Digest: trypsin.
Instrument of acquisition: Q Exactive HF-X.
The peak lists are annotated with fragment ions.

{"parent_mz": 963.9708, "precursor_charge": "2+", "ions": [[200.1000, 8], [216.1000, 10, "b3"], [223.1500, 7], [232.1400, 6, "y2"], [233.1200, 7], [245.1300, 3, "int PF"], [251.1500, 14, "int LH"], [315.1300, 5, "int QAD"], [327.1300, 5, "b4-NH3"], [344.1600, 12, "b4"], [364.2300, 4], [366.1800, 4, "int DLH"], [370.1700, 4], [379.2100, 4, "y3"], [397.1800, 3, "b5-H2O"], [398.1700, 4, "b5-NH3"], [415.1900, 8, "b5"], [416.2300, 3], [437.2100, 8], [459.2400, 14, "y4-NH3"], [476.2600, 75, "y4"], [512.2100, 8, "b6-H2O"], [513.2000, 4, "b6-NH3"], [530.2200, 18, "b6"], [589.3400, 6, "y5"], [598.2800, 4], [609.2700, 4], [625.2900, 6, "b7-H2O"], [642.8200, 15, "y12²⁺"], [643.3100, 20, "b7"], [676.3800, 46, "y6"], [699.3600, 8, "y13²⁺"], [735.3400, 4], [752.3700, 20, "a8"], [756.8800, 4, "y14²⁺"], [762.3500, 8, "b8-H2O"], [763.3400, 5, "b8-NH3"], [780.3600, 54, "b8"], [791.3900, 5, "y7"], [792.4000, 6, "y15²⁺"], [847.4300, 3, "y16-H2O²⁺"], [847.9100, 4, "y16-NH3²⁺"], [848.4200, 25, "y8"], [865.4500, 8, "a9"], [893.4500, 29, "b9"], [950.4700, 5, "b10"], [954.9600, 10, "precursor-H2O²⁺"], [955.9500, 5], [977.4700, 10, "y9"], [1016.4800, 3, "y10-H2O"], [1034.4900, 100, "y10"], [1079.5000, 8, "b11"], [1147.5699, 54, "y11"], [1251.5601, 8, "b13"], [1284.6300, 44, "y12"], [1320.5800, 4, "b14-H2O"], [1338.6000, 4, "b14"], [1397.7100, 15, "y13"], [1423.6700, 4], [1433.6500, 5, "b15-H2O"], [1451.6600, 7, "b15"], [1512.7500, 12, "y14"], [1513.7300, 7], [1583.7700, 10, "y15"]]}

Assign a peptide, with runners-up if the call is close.
SGAQADLHIGEGDSIPFGR, 0.99

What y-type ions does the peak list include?
y2, y3, y4, y5, y6, y7, y8, y9, y10, y11, y12, y13, y14 and y15.